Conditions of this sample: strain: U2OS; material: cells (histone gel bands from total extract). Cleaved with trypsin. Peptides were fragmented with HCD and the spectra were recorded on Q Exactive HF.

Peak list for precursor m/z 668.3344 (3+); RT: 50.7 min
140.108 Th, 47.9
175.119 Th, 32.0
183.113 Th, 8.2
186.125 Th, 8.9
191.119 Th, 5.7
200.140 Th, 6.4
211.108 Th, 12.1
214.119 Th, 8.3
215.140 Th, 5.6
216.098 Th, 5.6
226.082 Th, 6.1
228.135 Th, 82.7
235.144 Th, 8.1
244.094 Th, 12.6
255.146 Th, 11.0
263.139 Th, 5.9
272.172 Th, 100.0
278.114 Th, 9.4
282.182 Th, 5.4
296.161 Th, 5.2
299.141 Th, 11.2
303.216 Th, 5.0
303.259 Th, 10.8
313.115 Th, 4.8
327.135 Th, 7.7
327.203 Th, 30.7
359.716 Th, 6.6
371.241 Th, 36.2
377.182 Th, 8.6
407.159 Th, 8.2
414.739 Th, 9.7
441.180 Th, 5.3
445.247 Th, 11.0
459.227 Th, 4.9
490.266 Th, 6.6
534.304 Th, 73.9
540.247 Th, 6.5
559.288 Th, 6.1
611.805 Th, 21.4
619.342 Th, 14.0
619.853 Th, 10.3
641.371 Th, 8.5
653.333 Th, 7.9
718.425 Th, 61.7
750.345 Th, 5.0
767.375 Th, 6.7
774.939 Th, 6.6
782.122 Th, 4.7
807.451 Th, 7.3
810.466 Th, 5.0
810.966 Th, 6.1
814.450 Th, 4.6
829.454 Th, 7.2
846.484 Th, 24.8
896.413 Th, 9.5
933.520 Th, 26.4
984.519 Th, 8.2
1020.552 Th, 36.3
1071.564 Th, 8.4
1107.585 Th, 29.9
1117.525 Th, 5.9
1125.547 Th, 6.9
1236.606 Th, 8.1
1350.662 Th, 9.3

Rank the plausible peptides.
{"INVYYNESSSQK[+56.0262]YVPR": "fairly high"}

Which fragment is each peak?
175.119	y1+
272.172	y2+
371.241	y3+
186.125	y3++
534.304	y4+
718.425	y5+
359.716	y5++
846.484	y6+
933.520	y7+
1020.552	y8+
1107.585	y9+
1350.662	y11+
228.135	b2+
327.203	b3+
490.266	b4+
653.333	b5+
767.375	b6+
896.413	b7+
255.146	y2-NH3+
829.454	y6-NH3+
211.108	b2-NH3+
750.345	b6-NH3+
200.140	a2+
214.119	internal NV
216.098	internal SQ
226.082	internal NE-H2O
235.144	internal VY-CO
244.094	internal NE
263.139	internal VY
278.114	internal YN
299.141	internal YY-CO
327.135	internal YY
377.182	internal NVY
407.159	internal YNE
441.180	internal YYN
540.247	internal NVYY

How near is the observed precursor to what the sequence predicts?
The mass error is +0.9 ppm, as the calculated m/z is 668.3338.